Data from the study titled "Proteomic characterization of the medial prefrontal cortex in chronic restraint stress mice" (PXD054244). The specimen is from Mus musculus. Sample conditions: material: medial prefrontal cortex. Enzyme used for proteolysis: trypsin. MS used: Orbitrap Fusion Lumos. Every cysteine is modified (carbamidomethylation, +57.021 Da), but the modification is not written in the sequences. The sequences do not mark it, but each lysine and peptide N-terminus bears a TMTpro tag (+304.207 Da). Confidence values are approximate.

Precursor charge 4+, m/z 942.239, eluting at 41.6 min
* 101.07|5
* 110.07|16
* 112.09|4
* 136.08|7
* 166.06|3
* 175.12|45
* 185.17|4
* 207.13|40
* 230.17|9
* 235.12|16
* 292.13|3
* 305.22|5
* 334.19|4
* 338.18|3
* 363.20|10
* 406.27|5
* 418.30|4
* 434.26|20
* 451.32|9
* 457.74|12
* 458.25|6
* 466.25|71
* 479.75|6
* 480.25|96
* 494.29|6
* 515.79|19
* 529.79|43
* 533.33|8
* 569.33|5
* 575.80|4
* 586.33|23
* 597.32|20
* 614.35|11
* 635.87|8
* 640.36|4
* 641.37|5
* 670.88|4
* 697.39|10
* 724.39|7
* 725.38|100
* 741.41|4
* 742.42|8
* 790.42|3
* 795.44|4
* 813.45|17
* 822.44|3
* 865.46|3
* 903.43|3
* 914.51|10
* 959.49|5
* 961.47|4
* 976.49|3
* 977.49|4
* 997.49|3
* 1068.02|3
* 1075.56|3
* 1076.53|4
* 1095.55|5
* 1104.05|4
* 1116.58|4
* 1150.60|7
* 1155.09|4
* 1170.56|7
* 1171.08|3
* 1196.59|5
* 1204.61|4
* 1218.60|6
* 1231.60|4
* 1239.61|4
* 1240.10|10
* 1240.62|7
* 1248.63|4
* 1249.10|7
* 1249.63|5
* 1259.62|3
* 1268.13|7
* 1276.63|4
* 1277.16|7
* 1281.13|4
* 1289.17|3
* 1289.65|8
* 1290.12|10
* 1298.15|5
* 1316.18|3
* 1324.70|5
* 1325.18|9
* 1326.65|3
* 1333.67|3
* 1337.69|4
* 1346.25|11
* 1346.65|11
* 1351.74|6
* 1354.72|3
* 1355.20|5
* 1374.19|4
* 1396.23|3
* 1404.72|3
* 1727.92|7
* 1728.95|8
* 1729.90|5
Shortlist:
* EYQPHVIVSTTGPNPFNTLTDRELEEYRR: strong
Intensity explained: 54% | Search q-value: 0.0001 | Source protein: Alpha-adducin (Add1, Q9QYC0) | Location: 549-577 | Neutral mass: 3764.927 Da | Residues whose order the peaks leave open: S9-T11, G12-D21, R22-E23, L24-E26, Y27-R28
Labelled peaks: 101.07 imm. Q, 110.07 imm. H, 112.09 imm. R-NH3, 136.08 imm. Y, 175.12 y1, 207.13 PH-CO internal, 235.12 PH internal, 292.13 YQ internal, 305.22 intact tag, 334.19 PHV internal, 406.27 a1, 434.26 b1, 480.25 b5++, 494.29 y3, 529.79 b6++, 569.33 a2, 575.80 y8++, 586.33 b7++, 597.32 b2, 635.87 b8++, 697.39 a3, 725.38 b3, 822.44 b4, 865.46 y6, 959.49 b5, 961.47 y15-NH3++, 976.49 y7-H2O, 977.49 y7-H2O isotope, 1104.05 y18++, 1150.60 y8, 1196.59 y20-NH3++, 1239.61 y21-H2O++, 1240.10 y21-NH3++, 1248.63 y21++, 1298.15 y22++